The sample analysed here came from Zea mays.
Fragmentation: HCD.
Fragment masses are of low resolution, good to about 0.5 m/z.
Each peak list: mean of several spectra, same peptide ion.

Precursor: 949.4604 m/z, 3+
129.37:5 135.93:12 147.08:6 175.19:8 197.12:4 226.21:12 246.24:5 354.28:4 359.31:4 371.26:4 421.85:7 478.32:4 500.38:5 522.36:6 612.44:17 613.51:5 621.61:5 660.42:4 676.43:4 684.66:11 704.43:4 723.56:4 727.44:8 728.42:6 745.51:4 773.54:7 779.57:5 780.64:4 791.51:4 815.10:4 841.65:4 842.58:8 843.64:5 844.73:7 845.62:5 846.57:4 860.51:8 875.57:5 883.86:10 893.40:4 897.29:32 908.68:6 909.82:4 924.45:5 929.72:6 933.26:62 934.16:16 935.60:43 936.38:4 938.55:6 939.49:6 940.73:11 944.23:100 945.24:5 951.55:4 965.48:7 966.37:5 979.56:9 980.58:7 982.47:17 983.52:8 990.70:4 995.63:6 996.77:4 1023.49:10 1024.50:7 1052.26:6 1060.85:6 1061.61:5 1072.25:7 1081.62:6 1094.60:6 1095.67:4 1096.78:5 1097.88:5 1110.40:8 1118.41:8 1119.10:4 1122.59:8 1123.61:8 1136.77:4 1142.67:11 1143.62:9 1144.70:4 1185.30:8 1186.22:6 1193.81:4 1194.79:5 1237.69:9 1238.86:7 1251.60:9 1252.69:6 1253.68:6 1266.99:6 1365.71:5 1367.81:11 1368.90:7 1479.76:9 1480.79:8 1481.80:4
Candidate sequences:
* RLDDC[Carbamidomethyl]ISYVENNPQYAESAVYLVK, probability 99%
Mods: carbamidomethylation on C5
Theoretical neutral mass: 2845.3593 Da
Interpreted peaks:
m/z 147.08: y1
m/z 246.24: y2
m/z 359.31: y3
m/z 500.38: b4
m/z 522.36: y4
m/z 660.42: b5
m/z 684.66: y12^2+
m/z 773.54: b6
m/z 779.57: y7
m/z 860.51: b7
m/z 908.68: y8
m/z 909.82: y8 13C
m/z 979.56: y9
m/z 980.58: y9 13C
m/z 1023.49: b8
m/z 1024.50: b8 13C
m/z 1122.59: b9
m/z 1142.67: y10
m/z 1143.62: y10 13C
m/z 1251.60: b10
m/z 1253.68: y11-NH3
m/z 1365.71: b11
m/z 1367.81: y12
m/z 1368.90: y12 13C
m/z 1479.76: b12
m/z 1480.79: b12 13C